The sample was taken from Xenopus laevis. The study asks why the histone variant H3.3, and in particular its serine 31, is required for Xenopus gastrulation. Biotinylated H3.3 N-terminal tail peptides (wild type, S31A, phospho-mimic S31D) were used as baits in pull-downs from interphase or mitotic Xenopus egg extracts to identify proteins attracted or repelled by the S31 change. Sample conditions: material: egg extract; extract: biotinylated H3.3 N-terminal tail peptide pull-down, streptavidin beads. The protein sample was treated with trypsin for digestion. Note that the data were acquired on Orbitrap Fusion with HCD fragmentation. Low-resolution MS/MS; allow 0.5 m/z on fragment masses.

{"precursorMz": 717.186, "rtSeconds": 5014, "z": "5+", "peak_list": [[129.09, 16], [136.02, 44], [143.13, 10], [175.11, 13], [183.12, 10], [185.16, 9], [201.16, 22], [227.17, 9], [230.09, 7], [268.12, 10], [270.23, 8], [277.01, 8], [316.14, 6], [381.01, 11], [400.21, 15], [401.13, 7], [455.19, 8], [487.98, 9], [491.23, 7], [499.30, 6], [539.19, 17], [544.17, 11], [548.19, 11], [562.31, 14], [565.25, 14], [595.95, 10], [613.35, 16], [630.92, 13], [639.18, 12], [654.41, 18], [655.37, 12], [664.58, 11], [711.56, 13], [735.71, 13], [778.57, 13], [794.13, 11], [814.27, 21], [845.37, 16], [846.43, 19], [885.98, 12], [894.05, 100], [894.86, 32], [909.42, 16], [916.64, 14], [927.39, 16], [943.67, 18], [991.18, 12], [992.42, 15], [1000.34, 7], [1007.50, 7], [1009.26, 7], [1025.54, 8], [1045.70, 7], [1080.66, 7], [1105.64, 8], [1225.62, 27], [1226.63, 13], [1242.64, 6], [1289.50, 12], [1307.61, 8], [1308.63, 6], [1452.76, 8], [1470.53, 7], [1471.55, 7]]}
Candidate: EVSTQIRLPPGEYIIVPSTFEPHKEADFIIR (99%)
Molecular formula: C165H257N41O48
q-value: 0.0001
Source protein: Calpain-1 catalytic subunit (capn11.L, Q6PAF2)
Measured neutral mass: 3580.894 Da
Labelled peaks: 175.11 -> y1 +R | 548.19 -> y4 +FII | 1225.62 -> y10 | 613.35 -> y10^2 | 894.05 -> y15^2 | 943.67 -> y16^2 +V | 1000.34 -> y17^2 +I | 885.98 -> y23^3 | 316.14 -> b3 +EVS | 814.27 -> b7 | 927.39 -> b8 +L | 1307.61 -> b12 | 654.41 -> b12^2 | 1470.53 -> b13 +Y | 735.71 -> b13^2 | 846.43 -> y7-NH3 | 909.42 -> b8-H2O | 1007.50 -> b9-NH3 | 1289.50 -> b12-H2O | 1452.76 -> b13-H2O | 1105.64 -> b20-H2O^2 | 201.16 -> y3^2 or a2 | 845.37 -> y7-H2O or y14^2 | 136.02 -> Imm-Y | 1226.63 -> y10 iso1 | 1308.63 -> b12 iso1 | 1471.55 -> b13 iso1